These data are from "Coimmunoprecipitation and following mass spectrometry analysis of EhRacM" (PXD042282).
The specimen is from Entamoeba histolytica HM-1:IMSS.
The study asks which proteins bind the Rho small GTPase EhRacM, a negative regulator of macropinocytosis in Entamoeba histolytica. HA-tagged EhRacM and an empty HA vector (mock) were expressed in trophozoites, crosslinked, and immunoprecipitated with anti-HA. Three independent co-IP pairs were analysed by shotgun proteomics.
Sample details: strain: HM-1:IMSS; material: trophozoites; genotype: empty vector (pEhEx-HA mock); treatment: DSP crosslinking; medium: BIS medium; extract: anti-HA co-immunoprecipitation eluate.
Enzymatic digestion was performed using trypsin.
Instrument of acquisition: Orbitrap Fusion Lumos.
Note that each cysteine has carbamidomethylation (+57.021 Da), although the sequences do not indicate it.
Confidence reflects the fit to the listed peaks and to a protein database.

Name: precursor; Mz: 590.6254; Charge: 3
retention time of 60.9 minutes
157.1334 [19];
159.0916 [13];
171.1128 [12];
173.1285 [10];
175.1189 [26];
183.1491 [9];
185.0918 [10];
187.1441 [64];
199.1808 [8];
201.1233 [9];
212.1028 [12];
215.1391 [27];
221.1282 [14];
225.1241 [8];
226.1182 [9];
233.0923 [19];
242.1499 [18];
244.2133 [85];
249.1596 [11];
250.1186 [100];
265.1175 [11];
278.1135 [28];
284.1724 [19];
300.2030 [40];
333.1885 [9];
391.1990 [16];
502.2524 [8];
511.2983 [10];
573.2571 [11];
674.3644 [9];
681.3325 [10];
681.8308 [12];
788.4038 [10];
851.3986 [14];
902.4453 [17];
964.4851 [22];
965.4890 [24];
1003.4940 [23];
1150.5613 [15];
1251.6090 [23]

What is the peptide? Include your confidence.
NYIQTFTNNYNLHK, confident, 99%

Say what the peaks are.
250.1186  a(2)
278.1135  b(2)
284.1724  y(2)
391.1990  b(3)
502.2524  y(8)(2+)
511.2983  y(4)
674.3644  y(5)
681.3325  y(11)-H2O(2+)
681.8308  y(11)-NH3(2+)
788.4038  y(6)
851.3986  b(7)-NH3
902.4453  y(7)
1003.4940  y(8)
1150.5613  y(9)
1251.6090  y(10)

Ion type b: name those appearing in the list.
b2 and b3.